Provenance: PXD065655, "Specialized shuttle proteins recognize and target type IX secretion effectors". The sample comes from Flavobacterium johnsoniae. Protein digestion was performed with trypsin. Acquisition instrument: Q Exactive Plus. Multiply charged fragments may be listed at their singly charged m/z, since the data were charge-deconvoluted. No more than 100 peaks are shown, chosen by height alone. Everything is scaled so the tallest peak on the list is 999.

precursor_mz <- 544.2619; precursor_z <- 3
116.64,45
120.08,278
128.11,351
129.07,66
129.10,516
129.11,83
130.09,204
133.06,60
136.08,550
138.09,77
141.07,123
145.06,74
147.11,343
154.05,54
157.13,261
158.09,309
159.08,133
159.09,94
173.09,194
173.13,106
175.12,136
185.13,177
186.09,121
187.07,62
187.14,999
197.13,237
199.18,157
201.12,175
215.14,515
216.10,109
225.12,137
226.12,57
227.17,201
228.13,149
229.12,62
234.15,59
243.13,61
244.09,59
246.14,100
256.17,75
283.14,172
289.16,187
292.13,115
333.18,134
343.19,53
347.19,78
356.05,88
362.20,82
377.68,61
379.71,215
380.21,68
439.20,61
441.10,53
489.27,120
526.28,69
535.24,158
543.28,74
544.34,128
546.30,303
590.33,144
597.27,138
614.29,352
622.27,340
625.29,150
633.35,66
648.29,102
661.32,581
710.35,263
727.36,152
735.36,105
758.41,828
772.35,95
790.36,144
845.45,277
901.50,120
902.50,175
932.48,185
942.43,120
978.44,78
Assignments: 120.08 (immonium F); 136.08 (immonium Y); 158.09 (y1-NH3); 175.12 (y1); 187.14 (a2); 197.13 (b2-H2O); 215.14 (b2); 289.16 (y2); 362.20 (b3); 439.20 (FYQ internal); 489.27 (y4); 546.30 (y5); 661.32 (y6); 772.35 (y7-H2O); 790.36 (y7); 978.44 (y9)
Sequences that fit:
- TIFYQSTEN[Deamidated]GSINR	0.99
Mods: deamidation on N9
Molecular formula: C70H107N19O26
Calculated mass: 1629.7635 Da
Precursor error: +0.2 ppm
Matched intensity: 33%
Precursor neutral mass: 1629.764 Da
Order taken from the database: T1-I2, Y4-Q5, S6-T7, S11-I12